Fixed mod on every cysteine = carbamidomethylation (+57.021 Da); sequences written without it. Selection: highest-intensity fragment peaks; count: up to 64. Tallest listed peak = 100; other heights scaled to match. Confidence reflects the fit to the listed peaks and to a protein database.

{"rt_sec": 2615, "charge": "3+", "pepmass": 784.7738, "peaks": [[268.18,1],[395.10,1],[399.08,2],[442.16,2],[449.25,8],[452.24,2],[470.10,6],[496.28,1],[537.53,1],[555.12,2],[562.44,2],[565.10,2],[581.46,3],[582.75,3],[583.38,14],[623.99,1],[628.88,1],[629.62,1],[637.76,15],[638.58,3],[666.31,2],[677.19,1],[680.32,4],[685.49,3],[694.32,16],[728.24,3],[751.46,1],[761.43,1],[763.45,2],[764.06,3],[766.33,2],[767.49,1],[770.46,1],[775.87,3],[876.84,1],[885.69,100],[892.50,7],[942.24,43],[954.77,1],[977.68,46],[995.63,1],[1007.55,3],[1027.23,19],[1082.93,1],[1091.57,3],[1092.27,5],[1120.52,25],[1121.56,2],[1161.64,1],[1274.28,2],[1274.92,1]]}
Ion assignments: 885.69 [y(18)++], 942.24 [y(19)++], 977.68 [y(20)++], 1027.23 [y(21)++], 1091.57 [y(22)++], 728.24 [y(22)+++], 399.08 [b(4)+], 470.10 [b(5)+], 583.38 [b(6)+], 680.32 [b(7)+], 763.45 [y(16)-H2O++]
Assignment: GLEVALPEGTVTLDKEALAAVAGK, highly likely
Precursor mass error: +2.0 ppm; Cleavages seen: 6 of 23; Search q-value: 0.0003; Source protein: Endo-1,4-beta-xylanase A (xynA1_1, A0A136WID8); Species: Anaerotignum neopropionicum; Order not fixed by the main ion series: G1-L2, E8-K24

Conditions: The study's record names Acetobacterium wieringae and Anaerotignum neopropionicum DSM 3847. Recorded for this sample: strain: Acetobacterium wieringae strain JM + Anaerotignum neopropionicum DSM 3847; material: cell pellet; treatment: carbon monoxide with 20 mM acetate; medium: basal medium with 1 mM formate, 0.1 g/L yeast extract, 20 mM acetate, CO/N2/CO2 (50:30:20) headspace; time: day 4; extract: SDS lysate, in-gel trypsin digest; fraction: gel slice 1. Protease for the digest: trypsin. Fragmentation by CID; spectra measured on LTQ Orbitrap. Fragment tolerance: 0.5 m/z.